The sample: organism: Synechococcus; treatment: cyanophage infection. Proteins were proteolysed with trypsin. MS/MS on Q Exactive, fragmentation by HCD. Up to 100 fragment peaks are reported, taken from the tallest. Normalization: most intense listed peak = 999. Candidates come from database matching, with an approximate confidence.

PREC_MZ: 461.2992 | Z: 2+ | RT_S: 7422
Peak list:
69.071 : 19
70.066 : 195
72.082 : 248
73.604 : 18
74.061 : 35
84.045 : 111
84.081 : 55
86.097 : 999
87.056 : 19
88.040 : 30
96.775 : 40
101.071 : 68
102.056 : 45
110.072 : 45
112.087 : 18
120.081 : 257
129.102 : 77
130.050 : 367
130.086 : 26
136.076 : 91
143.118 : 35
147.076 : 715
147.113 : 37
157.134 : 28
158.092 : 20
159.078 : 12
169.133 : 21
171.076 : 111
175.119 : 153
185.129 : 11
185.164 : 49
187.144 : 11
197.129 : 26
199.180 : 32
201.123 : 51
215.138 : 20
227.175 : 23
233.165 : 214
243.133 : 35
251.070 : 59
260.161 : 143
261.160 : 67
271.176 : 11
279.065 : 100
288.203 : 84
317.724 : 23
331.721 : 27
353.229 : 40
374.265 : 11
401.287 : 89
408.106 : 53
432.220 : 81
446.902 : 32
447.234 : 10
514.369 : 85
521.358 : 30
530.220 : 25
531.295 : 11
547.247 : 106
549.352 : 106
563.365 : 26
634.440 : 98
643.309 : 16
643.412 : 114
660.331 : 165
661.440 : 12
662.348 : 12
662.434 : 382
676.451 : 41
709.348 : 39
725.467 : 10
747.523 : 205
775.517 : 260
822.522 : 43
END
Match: VPRPVLLQ
Posterior probability: 70%
Other contenders: VPRPVLIQ (confidence 25%)
These differ only by I and L, which have the same mass.
Neutral mass: 920.584 Da
Peak annotations for the first candidate: P immonium 70.066, V immonium 72.082, Q-NH3 immonium 84.045, L/I immonium 86.097, Q immonium 101.071, R-NH3 immonium 112.087, y1-NH3+ 130.050, y1+ 147.076, a2+ 169.133, b2+ 197.129, internal LL-CO 199.180, internal LL 227.175, y2-NH3+ 243.133, y2+ 260.161, b6++ 331.721, b3+ 353.229, a5+ 521.358, b5+ 549.352, internal PRPVL 563.365, a6+ 634.440, b6+ 662.434, internal PRPVLL 676.451, y6+ 725.467, a7+ 747.523, b7+ 775.517, y7+ 822.522